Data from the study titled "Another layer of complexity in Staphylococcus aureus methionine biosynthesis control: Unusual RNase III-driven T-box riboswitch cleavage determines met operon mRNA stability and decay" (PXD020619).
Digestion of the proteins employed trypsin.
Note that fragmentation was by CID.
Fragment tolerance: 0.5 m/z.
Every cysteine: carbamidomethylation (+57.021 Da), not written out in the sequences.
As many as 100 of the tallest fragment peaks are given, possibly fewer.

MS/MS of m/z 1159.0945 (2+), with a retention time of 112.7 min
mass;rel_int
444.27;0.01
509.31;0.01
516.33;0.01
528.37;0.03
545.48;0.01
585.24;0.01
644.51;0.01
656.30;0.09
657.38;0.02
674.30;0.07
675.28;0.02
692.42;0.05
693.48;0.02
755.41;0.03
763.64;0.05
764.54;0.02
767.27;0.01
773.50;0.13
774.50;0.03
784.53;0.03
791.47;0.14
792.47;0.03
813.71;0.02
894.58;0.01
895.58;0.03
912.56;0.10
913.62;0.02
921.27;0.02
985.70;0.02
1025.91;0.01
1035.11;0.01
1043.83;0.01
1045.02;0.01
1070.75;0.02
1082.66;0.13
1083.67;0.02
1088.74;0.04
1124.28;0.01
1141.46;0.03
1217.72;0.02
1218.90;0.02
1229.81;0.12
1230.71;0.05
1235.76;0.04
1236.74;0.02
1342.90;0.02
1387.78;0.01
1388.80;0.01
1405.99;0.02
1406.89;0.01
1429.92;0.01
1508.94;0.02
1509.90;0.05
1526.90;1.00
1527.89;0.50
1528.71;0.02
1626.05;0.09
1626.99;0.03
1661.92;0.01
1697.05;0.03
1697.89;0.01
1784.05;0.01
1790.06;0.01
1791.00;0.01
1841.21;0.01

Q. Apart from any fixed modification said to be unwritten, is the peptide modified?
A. Yes; a heavy SILAC label on R23.

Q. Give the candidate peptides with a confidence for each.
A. TFVEGSAVPSLFGIQQGASGQAR[Label:13C(6)15N(4)] (very high)

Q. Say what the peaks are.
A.
1526.90 y15
1527.89 y15 iso1
791.47 b8
1082.66 y11
773.50 b8-H2O
1229.81 y12
912.56 y9
656.30 y7
1626.05 y16
674.30 b7-H2O
1230.71 y12 iso1
763.64 a8
1509.90 y15-NH3
692.42 b7
1088.74 b11
1235.76 b12
784.53 y8
528.37 y5
895.58 y9-NH3
792.47 b8 iso1
1697.05 y17
1626.99 y16 iso1
657.38 y7 iso1
921.27 y19++
913.62 y9 iso1
1405.99 b14
985.70 y20++
675.28 b7-H2O iso1
1070.75 b11-H2O
1342.90 y13
1508.94 y15-H2O
1236.74 b12 iso1
1083.67 y11 iso1
1217.72 b12-H2O
693.48 b7 iso1
1791.00 b18 iso1
1406.89 b14 iso1
1387.78 b14-H2O
1388.80 b14-H2O iso1
1661.92 b16
1790.06 b18
1697.89 y17 iso1

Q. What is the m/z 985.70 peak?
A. m/z 985.70 = y20++; the last 20 residues (EGSAVPSLFGIQQGASGQAR), charge 2+.

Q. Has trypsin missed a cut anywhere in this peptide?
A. It has none.

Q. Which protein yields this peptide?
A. Ketol-acid reductoisomerase (NADP(+)) (ilvC, A6QIQ2), residues 139 to 161.